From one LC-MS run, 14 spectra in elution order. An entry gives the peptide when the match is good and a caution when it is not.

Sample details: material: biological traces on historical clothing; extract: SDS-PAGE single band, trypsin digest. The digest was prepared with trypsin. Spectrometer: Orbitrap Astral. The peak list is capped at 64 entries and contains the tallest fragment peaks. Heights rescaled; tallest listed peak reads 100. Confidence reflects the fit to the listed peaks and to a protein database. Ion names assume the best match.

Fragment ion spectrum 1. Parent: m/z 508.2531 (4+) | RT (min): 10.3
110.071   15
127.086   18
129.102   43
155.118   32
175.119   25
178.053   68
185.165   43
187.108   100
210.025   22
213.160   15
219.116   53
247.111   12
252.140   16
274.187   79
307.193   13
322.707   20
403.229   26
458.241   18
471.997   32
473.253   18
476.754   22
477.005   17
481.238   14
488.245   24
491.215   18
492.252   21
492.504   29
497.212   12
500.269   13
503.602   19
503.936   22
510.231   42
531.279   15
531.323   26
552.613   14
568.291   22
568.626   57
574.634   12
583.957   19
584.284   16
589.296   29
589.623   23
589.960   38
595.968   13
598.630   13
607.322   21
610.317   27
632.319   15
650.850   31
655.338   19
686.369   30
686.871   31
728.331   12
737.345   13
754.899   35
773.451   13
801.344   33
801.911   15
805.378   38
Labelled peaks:
110.071 imm(H)
175.119 y1
219.116 a2
247.111 b2
274.187 y2
322.707 y5(2+)
403.229 y3
492.252 precursor-64(4+)
492.504 precursor-64(4+) 13C
500.269 internal EEIK
503.602 y12(3+)
503.936 y12(3+) 13C
531.323 y4
552.613 y13(3+)
650.850 y10(2+)
686.369 y11(2+)
686.871 y11(2+) 13C
754.899 y12(2+)
773.451 y6
805.378 b13-18(2+)
Candidates, best first:
- M[Oxidation]VQM[Oxidation]HANQREEIKEVR, probability 99%

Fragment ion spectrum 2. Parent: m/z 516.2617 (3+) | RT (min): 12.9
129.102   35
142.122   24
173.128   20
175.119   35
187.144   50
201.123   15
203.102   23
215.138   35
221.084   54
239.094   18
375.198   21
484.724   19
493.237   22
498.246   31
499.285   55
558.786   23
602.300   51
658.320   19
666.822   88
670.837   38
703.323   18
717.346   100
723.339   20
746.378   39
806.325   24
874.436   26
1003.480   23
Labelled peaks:
173.128 internal SL-28
175.119 y1
187.144 a2
201.123 internal SL
215.138 b2
375.198 y3
493.237 y8-18(2+)
558.786 y9(2+)
602.300 y10(2+)
666.822 y11(2+)
717.346 y12(2+)
746.378 y6
874.436 y7
1003.480 y8
Candidates, best first:
- ITESLEQENKAER, probability 99%

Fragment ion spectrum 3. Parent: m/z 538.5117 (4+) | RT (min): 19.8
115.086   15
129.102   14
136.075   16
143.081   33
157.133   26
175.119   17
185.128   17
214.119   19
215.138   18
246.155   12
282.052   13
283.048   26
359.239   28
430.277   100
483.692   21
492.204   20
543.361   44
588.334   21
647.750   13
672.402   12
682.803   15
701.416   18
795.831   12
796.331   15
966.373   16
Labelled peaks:
157.133 internal IA-28
175.119 y1
185.128 internal IA
246.155 y2
359.239 y3
430.277 y4
483.692 b9-17(2+)
492.204 b9(2+)
543.361 y5
672.402 y6
682.803 b13(2+)
795.831 b15-18(2+)
796.331 b15-17(2+)
966.373 b9-17
Candidates, best first:
- QGKEDC[Carbamidomethyl]HGAPLGNDEIALAR, probability 90%

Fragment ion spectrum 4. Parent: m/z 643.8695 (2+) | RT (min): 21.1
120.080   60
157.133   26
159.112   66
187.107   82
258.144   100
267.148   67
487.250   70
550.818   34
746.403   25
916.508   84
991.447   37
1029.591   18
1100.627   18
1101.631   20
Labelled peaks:
159.112 a2
187.107 b2
258.144 b3
550.818 y11(2+)
746.403 y7
916.508 y9
1029.591 y10
1100.627 y11
1101.631 y11 13C
Candidates, best first:
- SVALGIEDAVGKK, probability 90%

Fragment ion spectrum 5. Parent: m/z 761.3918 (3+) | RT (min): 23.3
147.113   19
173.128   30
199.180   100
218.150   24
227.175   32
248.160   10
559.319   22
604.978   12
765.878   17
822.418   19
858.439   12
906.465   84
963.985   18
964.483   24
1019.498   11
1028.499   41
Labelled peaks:
147.113 y1
199.180 a2
227.175 b2
248.160 y2
765.878 y15(2+)
822.418 y16(2+)
906.465 y18(2+)
963.985 y19(2+)
964.483 y19(2+) 13C
1019.498 y20-18(2+)
1028.499 y20(2+)
Candidates, best first:
- LIEDPALEAEGDGRQAAGQLTK, probability 90%

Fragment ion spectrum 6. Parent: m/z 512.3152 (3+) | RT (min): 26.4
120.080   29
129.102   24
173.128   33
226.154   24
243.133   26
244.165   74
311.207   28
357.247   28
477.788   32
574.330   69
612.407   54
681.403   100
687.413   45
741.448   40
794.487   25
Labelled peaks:
129.102 y1-18
173.128 a2
226.154 y2-18
243.133 internal IE
244.165 y2
357.247 y3
612.407 y6
681.403 b6
741.448 y7
794.487 b7
Candidates, best first:
- TVRPLNIEVGVLPK, probability 90%

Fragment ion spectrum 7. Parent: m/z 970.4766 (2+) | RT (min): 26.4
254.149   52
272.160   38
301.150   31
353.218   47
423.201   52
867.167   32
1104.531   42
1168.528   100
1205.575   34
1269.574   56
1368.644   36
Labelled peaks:
254.149 b3-18
272.160 b3
301.150 internal VNS
353.218 b4-18
423.201 y3
1104.531 y10-64
1168.528 y10
1205.575 y11-64
1269.574 y11
1368.644 y12
Candidates, best first:
- GITVNSVTPGFIDTDM[Oxidation]TR, probability 90%

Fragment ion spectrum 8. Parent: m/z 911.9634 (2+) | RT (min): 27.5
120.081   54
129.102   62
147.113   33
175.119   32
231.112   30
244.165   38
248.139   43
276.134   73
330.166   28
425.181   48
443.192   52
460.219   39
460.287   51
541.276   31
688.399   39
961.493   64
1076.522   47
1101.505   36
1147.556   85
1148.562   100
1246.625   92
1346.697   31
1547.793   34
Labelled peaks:
120.081 imm(F)
175.119 y1
248.139 a2
276.134 b2
460.219 b4-18
460.287 y4
688.399 y6
961.493 y9
1076.522 y10
1147.556 y11
1148.562 y11 13C
1246.625 y12
1547.793 y15
Candidates, best first:
- QFTTVVADTGDLDAITR, probability 99%

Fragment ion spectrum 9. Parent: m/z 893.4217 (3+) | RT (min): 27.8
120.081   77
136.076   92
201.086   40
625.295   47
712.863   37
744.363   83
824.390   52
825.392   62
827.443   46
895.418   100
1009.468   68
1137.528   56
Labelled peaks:
120.081 imm(F)
136.076 imm(Y)
625.295 y5
824.390 y7
895.418 y8
1009.468 y9
1137.528 y10
Candidates, best first:
- LSM[Oxidation]GIQGLGASEFAYQNAAQYATDR, probability 60%
- something else, probability 40%

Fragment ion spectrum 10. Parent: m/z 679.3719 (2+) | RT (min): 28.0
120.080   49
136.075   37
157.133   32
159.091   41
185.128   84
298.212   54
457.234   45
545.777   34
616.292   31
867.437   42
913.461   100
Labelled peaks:
120.080 imm(F)
157.133 a2
185.128 b2
298.212 b3
457.234 y8(2+)
616.292 y5
913.461 y8
Candidates, best first:
- LALFPVTPQEDK, probability 90%

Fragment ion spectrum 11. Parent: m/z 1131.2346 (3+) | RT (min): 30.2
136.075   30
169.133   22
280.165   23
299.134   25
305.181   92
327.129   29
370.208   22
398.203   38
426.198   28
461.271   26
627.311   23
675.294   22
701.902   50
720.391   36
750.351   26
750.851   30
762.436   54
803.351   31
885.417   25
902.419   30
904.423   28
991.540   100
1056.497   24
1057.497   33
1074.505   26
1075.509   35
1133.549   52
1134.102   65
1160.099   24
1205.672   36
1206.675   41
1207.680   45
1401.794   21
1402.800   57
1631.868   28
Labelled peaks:
136.075 imm(Y)
305.181 y3
327.129 internal PDN
426.198 internal PDNV
461.271 y5
675.294 b8
762.436 y8
803.351 b9
902.419 b10
991.540 y10
1056.497 b12-18
1074.505 b12
1075.509 b12 13C
1205.672 y12
1206.675 y12 13C
1207.680 y12 13C2
1401.794 y14
Candidates, best first:
- AGEATGSTQVTAPDNVYVNDPVTITQSLTGVTGK, probability 90%

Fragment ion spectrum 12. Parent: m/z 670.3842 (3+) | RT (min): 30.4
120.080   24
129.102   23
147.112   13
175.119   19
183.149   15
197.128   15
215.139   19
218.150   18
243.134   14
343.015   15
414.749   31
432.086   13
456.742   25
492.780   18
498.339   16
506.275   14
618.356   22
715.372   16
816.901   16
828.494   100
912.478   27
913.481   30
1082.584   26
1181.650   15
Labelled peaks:
175.119 y1
197.128 internal VP
215.139 internal LT
414.749 y8(2+)
456.742 b8(2+)
506.275 b9(2+)
618.356 y6
828.494 y8
912.478 b8
913.481 b8 13C
1082.584 b10
1181.650 b11
Candidates, best first:
- ALREDVLDVAVPLTATVAR, probability 90%

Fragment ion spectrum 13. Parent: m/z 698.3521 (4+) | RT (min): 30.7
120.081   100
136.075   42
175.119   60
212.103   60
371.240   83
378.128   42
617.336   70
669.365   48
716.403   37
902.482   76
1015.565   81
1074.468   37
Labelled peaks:
120.081 imm(F)
175.119 y1
371.240 b3
378.128 internal FDD
617.336 y5
669.365 b6
716.403 y6
902.482 y7
1015.565 y8
Candidates, best first:
- RLTPSNC[Carbamidomethyl]DELLFDDVIWVDQAKR, probability 90%

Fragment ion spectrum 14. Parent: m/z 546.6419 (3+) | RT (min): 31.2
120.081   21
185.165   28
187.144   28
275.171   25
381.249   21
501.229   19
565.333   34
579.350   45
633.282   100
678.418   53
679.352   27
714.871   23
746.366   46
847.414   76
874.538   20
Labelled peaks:
275.171 y2
381.249 internal PIAV
501.229 y4-17
565.333 internal PSPIAV
579.350 b6
633.282 y5
678.418 b7
746.366 y6
847.414 y7
874.538 b9-18
Candidates, best first:
- LPSPIAVLTLDQDQK, probability 90%